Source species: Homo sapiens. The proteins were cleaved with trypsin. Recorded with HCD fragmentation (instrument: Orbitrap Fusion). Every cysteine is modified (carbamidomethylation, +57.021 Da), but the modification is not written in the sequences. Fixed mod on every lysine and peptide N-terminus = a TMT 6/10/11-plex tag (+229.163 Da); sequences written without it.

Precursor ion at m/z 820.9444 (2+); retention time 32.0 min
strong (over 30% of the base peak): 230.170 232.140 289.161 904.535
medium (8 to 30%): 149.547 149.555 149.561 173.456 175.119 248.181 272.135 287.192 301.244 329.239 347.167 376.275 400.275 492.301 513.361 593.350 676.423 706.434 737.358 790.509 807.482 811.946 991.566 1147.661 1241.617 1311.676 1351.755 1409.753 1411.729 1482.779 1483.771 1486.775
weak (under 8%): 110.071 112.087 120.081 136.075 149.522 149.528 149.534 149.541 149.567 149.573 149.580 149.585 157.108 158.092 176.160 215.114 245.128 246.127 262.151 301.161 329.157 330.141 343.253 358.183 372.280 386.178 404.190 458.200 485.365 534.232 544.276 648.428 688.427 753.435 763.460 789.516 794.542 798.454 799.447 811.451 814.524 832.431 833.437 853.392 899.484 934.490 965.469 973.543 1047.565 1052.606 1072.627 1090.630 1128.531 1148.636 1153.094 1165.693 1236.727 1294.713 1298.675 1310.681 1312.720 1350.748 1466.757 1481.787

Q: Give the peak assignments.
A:
175.119: y1
232.140: y2
347.167: y3
737.358: y7
965.469: y9
1128.531: y10
1241.617: y11
287.192: b1
400.275: b2
513.361: b3
676.423: b4
904.535: b6
991.566: b7
1090.630: b8
1147.661: b9
1294.713: b10
1409.753: b11
157.108: y1-H2O
158.092: y1-NH3
215.114: y2-NH3
329.157: y3-H2O
330.141: y3-NH3
534.232: y5-NH3
1072.627: b8-H2O
372.280: a2
485.365: a3
648.428: a4
811.946: precursor-H2O++
112.087: imm(R-NH3)
120.081: imm(F)
136.075: imm(Y)
230.170: whole tag

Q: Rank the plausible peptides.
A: GILYIDSVGFN[Deamidated]GR
Confidence in the match: almost certain

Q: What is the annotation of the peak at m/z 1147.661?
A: The peak at m/z 1147.661 is assigned to b9, which represents the first 9 residues (GILYIDSVG), charge 1+.

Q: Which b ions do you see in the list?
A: b1, b2, b3, b4, b6, b7, b8, b9, b10 and b11.

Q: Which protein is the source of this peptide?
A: Pantothenate kinase 2, mitochondrial (PANK2, Q9BZ23), residues 345 to 357.